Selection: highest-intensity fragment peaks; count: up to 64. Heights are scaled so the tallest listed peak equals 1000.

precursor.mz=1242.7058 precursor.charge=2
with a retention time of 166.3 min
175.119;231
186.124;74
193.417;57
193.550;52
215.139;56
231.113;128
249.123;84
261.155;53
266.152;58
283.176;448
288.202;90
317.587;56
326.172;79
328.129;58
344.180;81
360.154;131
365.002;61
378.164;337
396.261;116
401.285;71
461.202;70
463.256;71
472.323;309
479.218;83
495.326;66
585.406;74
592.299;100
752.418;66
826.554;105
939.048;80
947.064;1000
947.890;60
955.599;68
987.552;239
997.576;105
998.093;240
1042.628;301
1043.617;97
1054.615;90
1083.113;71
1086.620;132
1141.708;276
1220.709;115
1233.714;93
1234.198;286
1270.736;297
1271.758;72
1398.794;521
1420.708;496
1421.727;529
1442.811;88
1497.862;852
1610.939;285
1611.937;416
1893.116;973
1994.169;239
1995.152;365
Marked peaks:
175.119	y1 +R
288.202	y2 +L
401.285	y3 +L
472.323	y4 +A
585.406	y5 +I
826.554	y7 +QL
955.599	y8 +E
1042.628	y9 +S
1141.708	y10 +V
1270.736	y11 +E
1398.794	y12 +Q
1497.862	y13 +V
1610.939	y14 +I
1893.116	y16 +PK[Carbamidomethyl]
947.064	y16^2
1994.169	y17 +T
997.576	y17^2
249.123	b2 +FT
378.164	b3 +E
592.299	b5 +IT
987.552	b8 +PK[Carbamidomethyl]I
1086.620	b9 +V
1442.811	b12 +QEV
231.113	b2-H2O
360.154	b3-H2O
1233.714	prec-H2O^2
1234.198	prec-NH3^2
215.139	internal-IT
283.176	internal-PK[Carbamidomethyl]
326.172	internal-TEI-H2O
344.180	internal-TEI
396.261	internal-PK[Carbamidomethyl]I
495.326	internal-PK[Carbamidomethyl]IV
1611.937	y14 isotope
Peptide: FTEITPK[Carbamidomethyl]IVQEVSEQLIALLR
Est. probability: 0.75
Lower-ranked matches: another sequence or form (0.25)

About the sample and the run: This one is from Nematostella vectensis. Protein cleavage by trypsin. Mass spectrometer Q Exactive, fragmentation HCD.